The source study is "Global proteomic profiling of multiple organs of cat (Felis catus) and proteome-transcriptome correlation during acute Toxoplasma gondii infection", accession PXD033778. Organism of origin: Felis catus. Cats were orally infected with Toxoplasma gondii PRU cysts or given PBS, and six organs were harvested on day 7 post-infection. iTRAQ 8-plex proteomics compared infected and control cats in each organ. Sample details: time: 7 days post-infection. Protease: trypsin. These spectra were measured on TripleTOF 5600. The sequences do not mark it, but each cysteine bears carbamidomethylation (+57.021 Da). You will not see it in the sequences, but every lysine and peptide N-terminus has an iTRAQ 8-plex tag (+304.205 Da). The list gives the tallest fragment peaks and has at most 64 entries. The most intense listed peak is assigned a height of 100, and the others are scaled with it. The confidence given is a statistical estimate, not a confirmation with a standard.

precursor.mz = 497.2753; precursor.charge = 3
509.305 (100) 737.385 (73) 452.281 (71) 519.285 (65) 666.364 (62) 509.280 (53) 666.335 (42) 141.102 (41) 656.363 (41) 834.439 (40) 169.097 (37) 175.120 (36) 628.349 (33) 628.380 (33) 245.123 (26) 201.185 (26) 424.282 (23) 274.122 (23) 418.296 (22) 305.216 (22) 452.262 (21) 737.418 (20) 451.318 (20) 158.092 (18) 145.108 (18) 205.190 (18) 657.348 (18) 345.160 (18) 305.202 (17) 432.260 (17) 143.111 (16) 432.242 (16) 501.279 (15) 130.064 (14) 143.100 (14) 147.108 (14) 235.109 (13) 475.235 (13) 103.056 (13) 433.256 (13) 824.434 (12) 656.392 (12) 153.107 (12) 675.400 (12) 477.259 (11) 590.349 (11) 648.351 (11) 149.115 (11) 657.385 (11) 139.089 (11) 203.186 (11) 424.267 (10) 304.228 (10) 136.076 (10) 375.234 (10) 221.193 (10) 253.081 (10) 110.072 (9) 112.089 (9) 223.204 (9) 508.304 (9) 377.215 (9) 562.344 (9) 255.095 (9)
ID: FGFPAFSGISR (confidence 99%)
Molecular formula: C64[13C]7H104N17[15N]O17; Matched intensity: 51%; Measured neutral mass: 1488.804 Da; Residues whose order the peaks leave open: I9-S10
Annotated peaks:
175.120,y1
375.234,y3
432.260,y4
519.285,y5
666.364,y6
737.385,y7
834.439,y8
452.281,b1
509.305,b2
656.363,b3
158.092,y1-NH3
245.123,y2-NH3
501.279,y5-H2O
648.351,y6-H2O
424.282,a1
628.380,a3
141.102,int PA-CO
169.097,int PA
235.109,int FS